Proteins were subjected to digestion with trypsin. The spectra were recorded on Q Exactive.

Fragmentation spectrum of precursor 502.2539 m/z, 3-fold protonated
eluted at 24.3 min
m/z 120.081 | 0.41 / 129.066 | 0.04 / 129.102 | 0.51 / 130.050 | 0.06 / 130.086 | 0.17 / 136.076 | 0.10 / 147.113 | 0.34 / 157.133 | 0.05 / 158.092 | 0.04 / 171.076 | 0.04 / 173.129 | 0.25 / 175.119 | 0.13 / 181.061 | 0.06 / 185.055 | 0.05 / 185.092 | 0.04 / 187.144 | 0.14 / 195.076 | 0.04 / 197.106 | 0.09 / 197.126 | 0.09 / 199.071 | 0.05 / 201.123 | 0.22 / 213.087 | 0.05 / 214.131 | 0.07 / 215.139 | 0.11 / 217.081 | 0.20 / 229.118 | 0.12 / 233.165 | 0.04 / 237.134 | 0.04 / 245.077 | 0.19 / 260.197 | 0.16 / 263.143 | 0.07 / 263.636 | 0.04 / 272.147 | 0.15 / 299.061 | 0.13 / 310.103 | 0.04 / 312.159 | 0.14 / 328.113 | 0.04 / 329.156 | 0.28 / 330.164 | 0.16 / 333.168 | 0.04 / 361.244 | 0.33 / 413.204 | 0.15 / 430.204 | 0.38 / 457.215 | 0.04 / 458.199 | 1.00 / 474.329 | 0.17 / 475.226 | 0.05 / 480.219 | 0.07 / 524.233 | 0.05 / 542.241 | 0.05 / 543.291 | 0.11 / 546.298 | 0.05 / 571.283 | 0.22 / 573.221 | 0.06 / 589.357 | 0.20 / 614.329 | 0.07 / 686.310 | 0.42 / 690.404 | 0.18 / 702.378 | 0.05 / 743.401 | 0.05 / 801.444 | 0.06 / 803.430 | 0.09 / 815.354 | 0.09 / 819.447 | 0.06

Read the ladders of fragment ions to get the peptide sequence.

Neutral precursor mass: 1503.740 Da, from m/z 502.2539 at charge 3+.

We read the y series from the C-terminus, starting from water plus a proton (19.018):
y1 147.113: +128.095 = K
y2 260.197: +113.084 = L/I
y3 361.244: +101.047 = T
y4 474.329: +113.085 = L/I
y5 589.357: +115.028 = D
y6 690.404: +101.047 = T
y7 819.447: +129.043 = E
The gap from the last y ion to the whole peptide (MH+) is 685.30, which corresponds to a gap that this step does not resolve

From a start of one proton (1.007), the b ions read from the N-terminal end:
b2 214.131: +213.124 = possibly G + R, or N + V
b3 329.156: +115.025 = D
b4 458.199: +129.043 = E
b5 571.283: +113.084 = L/I
b6 686.310: +115.027 = D
b7 815.354: +129.044 = E

These steps get as far as [213.124]DELDETDLTLK, leaving the gaps open. Any L could be I.

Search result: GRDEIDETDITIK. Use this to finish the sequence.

- GR: calculated 213.123, observed 213.124
The whole peptide comes to 1503.742 Da, against 1503.740 measured.

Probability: 99%
Explained peaks: 458.199 b4 | 129.102 y1-H2O | 686.310 b6 | 430.204 a4 | 147.113 y1 | 361.244 y3 | 329.156 b3 | 201.123 int ID-CO | 571.283 b5 | 217.081 int TD | 589.357 y5 | 245.077 int DE | 690.404 y6 | 474.329 y4 | 130.086 y1-NH3 | 330.164 int TDI | 260.197 y2 | 187.144 int IT-CO | 229.118 int ID | 215.139 int IT | 543.291 a5 | 197.106 b2-NH3 | 815.354 b7 | 214.131 b2 | 819.447 y7 | 199.071 int TD-H2O